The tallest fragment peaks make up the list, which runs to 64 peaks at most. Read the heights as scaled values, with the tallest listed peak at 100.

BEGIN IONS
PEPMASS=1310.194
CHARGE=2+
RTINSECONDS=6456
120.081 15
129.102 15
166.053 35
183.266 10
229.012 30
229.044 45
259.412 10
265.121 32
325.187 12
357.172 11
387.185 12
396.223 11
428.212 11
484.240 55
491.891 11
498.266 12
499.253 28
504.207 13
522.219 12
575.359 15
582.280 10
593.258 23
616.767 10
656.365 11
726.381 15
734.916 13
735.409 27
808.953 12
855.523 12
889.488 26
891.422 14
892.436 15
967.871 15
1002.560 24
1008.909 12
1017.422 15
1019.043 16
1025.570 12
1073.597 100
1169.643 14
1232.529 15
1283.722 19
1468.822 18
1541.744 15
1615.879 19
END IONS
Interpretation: KLAYVAAGDLAPINAFIGGLAAQEVM[Oxidation], probability 90%
Chemical formula: C119H191N29O35S; Theoretical neutral mass: 2618.3778 Da; Share of listed intensity explained: 44%; Backbone bonds with an ion: 11 of 25; Organism: Homo sapiens; Measured neutral mass: 2618.373 Da
Marked peaks:
1073.597 → b11
166.053 → y1
265.121 → y2
1002.560 → b10
593.258 → y5
1615.879 → b16
1283.722 → b13
1468.822 → b15
575.359 → b5
120.081 → imm. F
891.422 → y9
504.207 → y4-H2O
734.916 → b15^2+
522.219 → y4
325.187 → internal PIN
428.212 → internal AQEV
396.223 → internal APIN

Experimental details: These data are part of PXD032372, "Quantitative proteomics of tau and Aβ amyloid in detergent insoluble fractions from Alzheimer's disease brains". Derived from Homo sapiens. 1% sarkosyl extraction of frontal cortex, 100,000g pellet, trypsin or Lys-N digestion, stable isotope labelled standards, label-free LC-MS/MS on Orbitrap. Conditions of this sample: material: frontal cortex; clinical group: Alzheimer's disease. Digestion was done with Lys-N. Note that the data were acquired on Orbitrap Eclipse with HCD fragmentation.